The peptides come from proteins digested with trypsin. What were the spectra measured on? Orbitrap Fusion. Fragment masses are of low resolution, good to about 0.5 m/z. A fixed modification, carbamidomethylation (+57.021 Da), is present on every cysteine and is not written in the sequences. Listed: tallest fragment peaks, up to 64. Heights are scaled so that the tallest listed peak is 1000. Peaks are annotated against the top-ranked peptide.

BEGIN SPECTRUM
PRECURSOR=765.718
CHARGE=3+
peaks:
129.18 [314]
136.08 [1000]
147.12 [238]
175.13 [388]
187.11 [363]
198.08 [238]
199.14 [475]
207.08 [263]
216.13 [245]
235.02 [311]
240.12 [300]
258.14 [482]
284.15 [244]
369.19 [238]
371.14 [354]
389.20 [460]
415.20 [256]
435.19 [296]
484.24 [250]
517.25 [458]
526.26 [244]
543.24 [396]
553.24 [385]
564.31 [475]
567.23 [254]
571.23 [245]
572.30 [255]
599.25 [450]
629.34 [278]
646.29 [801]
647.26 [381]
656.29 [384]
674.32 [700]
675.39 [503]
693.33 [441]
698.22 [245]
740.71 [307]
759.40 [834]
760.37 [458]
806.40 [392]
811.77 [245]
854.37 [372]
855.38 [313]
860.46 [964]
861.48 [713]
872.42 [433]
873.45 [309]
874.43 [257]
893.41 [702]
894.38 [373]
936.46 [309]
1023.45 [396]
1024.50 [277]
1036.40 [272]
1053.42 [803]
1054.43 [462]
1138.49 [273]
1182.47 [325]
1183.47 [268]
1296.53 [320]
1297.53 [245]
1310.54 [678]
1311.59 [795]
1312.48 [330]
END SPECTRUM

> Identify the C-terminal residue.
Lysine, i.e. K.

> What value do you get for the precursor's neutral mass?
Computed: 2294.132 Da. Method: (m/z − 1.00728) × 3.

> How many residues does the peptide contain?
20 residues long.

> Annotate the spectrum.
136.08: immonium Y, 860.46: y7, 759.40: y6, 646.29: y5, 674.32: b6, 1310.54: y11, 389.20: y3 or b3, 760.37: y6 M+1, 517.25: y4, 872.42: b8, 543.24: b5-H2O, 1023.45: y8, 656.29: y11++ or b6-H2O, 647.26: y5 M+1, 854.37: b8-H2O, 873.45: b8 M+1, 629.34: y5-NH3, 1024.50: y8 M+1, 1138.49: y9, 484.24: b9-H2O++, 811.77: y14++, 147.12: y1

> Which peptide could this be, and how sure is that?
- MKEATLPTIGDDYTLEQIEK, probability 99%

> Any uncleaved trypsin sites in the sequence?
The enzyme failed to cut after K2, giving a count of 1.

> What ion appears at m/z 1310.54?
m/z: 1310.54 | Ion: y11 | Description: the last 11 residues (GDDYTLEQIEK), charge 1+

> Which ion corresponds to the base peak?
At m/z 136.08 the ion is immonium Y, which denotes the immonium ion of tyrosine.

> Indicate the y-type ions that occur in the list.
y1, y4, y5, y6, y7, y8, y9, y11 and y14.